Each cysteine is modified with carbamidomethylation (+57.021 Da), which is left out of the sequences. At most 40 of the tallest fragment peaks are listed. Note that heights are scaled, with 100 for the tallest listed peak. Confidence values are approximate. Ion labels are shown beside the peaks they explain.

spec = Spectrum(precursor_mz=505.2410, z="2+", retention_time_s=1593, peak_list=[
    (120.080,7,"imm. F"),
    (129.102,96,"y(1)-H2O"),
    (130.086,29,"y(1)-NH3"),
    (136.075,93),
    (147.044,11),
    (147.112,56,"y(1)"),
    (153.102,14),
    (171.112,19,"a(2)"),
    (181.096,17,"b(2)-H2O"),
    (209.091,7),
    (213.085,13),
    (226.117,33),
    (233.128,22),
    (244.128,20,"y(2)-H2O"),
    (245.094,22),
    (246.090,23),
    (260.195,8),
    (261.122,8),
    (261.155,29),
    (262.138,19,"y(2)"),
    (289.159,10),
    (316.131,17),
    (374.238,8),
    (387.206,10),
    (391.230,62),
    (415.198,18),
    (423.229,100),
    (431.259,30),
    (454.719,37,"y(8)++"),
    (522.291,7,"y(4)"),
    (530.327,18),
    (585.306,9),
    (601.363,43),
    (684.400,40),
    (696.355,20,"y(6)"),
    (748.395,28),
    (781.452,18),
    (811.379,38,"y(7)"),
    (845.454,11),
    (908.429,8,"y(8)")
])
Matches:
#1 TPDSSFIDK, 99%
PTMs: none
Calculated mass: 1008.4764 Da
Bond coverage: 6 of 8
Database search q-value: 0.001
Neutral mass: 1008.467 Da
Probable co-eluting peptide: YPM[Oxidation]AVGLNK, 2+, precursor 504.76. Ions: b(2) 261.122, y(2) 261.155, y(3) 374.238, y(4) 431.259, y(5) 530.327, y(6) 601.363, y(7) 748.395, y(8) 845.454

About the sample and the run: Enzyme used for proteolysis: trypsin. Which instrument and fragmentation? Orbitrap Exploris 480 and HCD.